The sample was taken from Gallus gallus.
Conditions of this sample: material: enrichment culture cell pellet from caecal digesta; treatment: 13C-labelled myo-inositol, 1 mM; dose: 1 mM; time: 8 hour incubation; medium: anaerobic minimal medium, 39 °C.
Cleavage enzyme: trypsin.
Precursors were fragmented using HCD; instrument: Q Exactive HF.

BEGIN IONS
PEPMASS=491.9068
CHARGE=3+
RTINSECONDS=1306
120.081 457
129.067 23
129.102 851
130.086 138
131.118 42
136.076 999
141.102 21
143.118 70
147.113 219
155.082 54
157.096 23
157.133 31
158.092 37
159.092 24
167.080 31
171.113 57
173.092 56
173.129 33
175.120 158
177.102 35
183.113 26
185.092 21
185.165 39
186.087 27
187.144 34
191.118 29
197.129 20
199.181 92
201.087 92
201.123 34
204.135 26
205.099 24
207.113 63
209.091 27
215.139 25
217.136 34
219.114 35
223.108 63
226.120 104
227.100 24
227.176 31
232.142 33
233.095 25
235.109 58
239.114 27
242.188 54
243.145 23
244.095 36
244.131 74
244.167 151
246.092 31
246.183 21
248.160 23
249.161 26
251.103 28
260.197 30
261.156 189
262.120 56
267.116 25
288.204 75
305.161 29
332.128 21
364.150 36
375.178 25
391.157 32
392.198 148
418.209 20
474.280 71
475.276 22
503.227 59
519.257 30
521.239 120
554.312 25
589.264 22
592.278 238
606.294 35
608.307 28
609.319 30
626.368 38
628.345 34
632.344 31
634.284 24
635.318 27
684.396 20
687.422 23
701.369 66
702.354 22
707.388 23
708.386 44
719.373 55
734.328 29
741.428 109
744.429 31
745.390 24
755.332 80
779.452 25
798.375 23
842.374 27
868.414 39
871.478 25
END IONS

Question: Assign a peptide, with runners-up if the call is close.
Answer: {"IKFNESYAEMNK": "very high, 99%"}

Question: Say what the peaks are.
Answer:
  147.11 y1 +K
  261.16 y2 +N
  392.20 y3 +M
  521.24 y4 +E
  592.28 y5 +A
  755.33 y6 +Y
  842.37 y7 +S
  242.19 b2 +IK
  632.34 b5 +FNE
  719.37 b6 +S
  129.10 y1-H2O
  130.09 y1-NH3
  244.13 y2-NH3
  503.23 y4-H2O
  243.15 b4-H2O²⁺
  701.37 b6-H2O
  702.35 b6-NH3
  173.09 AE-CO internal
  201.09 AE internal
  207.11 YA-CO internal
  223.11 SY-CO internal
  233.10 SY-H2O internal
  235.11 YA internal
  244.10 NE internal
  246.09 MN internal
  251.10 SY internal
  262.12 FN internal
  332.13 AEM internal
  364.15 YAE internal
  519.26 KFNE internal
  120.08 F immonium
  136.08 Y immonium